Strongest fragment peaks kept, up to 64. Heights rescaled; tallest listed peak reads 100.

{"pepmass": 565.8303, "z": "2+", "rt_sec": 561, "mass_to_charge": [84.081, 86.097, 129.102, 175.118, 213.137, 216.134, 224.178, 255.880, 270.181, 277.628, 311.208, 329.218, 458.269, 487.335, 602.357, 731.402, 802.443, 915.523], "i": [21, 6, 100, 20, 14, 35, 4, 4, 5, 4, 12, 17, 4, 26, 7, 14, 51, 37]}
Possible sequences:
#1 SKIAEDKIAR [secure]
Precursor mass error: +0.5 ppm; Explained intensity: 66%; Bonds covered: 6 of 9; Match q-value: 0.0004; Observed mass: 1129.646 Da; Residues the ladder does not order: S1-K2, K7-A9
Peak annotations:
84.081 Imm-K-NH3
86.097 Imm-L/I
175.118 y1
216.134 b2
311.208 b3-H2O
329.218 b3
458.269 y8++
487.335 y4
602.357 y5
731.402 y6
802.443 y7
915.523 y8

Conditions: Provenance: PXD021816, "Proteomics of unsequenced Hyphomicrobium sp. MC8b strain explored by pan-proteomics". Source species: Hyphomicrobium sp. MC8b. Sample details: strain: MC8b; material: cells; medium: mineral minimal medium; time: exponential phase; genome: PRJEB40967. Enzyme used for proteolysis: trypsin. Instrument for these spectra: Q Exactive HF.